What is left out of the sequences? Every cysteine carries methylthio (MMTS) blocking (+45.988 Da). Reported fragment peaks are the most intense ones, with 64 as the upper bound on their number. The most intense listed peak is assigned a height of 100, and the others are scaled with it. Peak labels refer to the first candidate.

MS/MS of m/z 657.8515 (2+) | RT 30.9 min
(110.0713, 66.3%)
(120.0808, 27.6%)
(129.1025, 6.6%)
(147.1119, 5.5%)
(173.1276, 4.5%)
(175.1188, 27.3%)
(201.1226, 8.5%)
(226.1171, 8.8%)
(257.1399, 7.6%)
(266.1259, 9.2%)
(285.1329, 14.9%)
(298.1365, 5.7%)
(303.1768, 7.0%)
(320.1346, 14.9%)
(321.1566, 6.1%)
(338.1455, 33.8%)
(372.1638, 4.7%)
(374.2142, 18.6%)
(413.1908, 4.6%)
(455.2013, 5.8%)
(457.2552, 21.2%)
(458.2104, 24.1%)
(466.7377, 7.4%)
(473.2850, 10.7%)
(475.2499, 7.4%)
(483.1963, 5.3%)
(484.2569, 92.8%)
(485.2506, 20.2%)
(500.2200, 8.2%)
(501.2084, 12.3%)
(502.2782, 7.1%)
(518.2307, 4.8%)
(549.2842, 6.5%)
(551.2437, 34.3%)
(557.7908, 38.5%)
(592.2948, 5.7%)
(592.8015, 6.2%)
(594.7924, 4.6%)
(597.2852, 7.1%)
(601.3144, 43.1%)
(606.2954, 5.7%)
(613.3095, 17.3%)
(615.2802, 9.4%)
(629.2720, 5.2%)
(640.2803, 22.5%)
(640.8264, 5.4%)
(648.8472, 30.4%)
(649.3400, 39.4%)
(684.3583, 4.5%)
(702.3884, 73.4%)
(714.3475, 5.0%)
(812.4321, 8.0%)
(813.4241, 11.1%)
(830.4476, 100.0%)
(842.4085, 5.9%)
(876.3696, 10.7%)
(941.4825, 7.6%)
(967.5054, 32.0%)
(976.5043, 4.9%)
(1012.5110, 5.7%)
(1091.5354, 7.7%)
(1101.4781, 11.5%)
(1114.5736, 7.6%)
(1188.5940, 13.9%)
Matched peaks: imm H at 110.07; imm F at 120.08; a2 at 173.13; y1 at 175.12; b2 at 201.12; int FH-28 at 257.14; int HQ at 266.13; int FH at 285.13; y2 at 303.18; int SFH at 372.16; y3 at 374.21; int FHQ at 413.19; a4 at 457.26; y4 at 473.29; y8-18^2 at 475.25; y8^2 at 484.26; b4 at 485.25; y9^2 at 557.79; b5 at 613.31; parent-18^2 at 648.85; parent-17^2 at 649.34; y6 at 702.39; y7-18 at 812.43; y7-17 at 813.42; y7 at 830.45; b7 at 842.41; b8 at 941.48; y8 at 967.51; b9 at 1012.51; y9 at 1114.57
Proposed peptide: LSFHQTQVAQR (99%)
Monoisotopic mass: 1313.6840 Da | Precursor mass error: +3.4 ppm | Intensity explained: 66% | Backbone bonds with an ion: 8 of 10 | Taxon: Rattus norvegicus | Neutral mass: 1313.688 Da | Order not fixed by the main ion series: L1-S2, T6-Q7

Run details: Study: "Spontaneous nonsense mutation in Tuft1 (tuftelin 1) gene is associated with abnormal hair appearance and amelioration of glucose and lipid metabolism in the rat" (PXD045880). organism=Rattus norvegicus. Sample conditions: strain: BXH6 recombinant inbred; material: liver; genotype: Tuft1 nonsense mutant. The proteins were cleaved with trypsin. Instrument and fragmentation method: Orbitrap Exploris 480, HCD.